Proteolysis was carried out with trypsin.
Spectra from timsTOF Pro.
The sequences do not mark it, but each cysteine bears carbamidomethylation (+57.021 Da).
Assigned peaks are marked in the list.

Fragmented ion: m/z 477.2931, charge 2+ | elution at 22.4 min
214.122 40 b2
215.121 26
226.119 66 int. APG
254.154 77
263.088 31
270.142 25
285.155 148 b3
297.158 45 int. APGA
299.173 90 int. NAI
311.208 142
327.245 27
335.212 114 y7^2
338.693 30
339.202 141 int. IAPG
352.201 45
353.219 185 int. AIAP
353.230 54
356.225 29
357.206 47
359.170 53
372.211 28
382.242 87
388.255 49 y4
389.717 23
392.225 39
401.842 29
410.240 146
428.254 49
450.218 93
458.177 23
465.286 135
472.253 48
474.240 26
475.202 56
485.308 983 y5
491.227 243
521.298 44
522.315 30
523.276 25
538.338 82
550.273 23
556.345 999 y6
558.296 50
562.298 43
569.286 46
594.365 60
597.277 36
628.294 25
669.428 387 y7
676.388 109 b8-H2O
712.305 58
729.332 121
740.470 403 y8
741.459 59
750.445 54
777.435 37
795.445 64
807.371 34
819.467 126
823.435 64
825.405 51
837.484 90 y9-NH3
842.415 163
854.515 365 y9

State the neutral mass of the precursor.
It comes to 952.572 Da, via (m/z − 1.00728) × 2.

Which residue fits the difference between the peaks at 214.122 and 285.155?
The step is 71.033; alanine (A) has residue mass 71.037 and matches it.

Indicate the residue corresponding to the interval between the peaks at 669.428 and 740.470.
They sit 71.042 apart, and that matches alanine (A) (residue mass 71.037).

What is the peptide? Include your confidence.
VNAIAPGAIK (prob. 99%)